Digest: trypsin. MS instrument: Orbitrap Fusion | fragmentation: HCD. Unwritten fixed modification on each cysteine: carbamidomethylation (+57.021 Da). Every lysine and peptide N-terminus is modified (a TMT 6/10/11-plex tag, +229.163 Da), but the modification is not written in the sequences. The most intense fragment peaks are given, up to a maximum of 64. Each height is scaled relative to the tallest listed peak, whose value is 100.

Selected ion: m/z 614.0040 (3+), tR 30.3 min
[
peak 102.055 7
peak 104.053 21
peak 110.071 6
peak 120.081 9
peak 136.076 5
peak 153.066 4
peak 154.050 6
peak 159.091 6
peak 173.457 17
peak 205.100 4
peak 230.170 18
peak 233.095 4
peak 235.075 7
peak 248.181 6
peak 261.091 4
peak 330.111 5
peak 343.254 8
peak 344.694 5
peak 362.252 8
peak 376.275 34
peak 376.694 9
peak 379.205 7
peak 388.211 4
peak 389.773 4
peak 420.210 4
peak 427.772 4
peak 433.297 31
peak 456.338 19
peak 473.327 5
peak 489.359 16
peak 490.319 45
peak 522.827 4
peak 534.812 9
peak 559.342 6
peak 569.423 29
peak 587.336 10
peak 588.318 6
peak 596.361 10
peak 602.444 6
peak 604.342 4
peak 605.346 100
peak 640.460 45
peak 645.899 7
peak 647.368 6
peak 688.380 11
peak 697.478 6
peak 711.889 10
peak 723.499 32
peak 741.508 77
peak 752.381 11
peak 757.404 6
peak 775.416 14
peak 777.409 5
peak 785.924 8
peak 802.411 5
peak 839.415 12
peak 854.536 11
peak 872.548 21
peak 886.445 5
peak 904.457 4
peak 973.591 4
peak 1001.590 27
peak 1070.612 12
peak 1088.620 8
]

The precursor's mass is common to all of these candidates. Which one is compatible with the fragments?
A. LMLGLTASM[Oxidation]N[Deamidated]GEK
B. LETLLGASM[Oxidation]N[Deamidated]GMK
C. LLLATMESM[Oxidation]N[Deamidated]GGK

C

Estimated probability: 99%
Marked peaks:
y1: 376.275
y2: 433.297
y3: 490.319
y4: 605.346
y5: 752.381
y5++: 376.694
y6: 839.415
y6++: 420.210
b1: 343.254
b2: 456.338
b3: 569.423
b4: 640.460
b5: 741.508
b6: 872.548
b7: 1001.590
b8: 1088.620
y4-H2O: 587.336
y4-NH3: 588.318
y5-CH4SO: 688.380
y5-CH4SO++: 344.694
y6-CH4SO: 775.416
y6-CH4SO++: 388.211
y7-CH4SO: 904.457
b5-H2O: 723.499
b6-H2O: 854.536
b8-H2O: 1070.612
a7: 973.591
internal TM-CO: 205.100
internal TM: 233.095
internal SM[Oxidation]: 235.075
internal ME: 261.091
E immonium: 102.055
M immonium: 104.053
cleaved tag: 230.170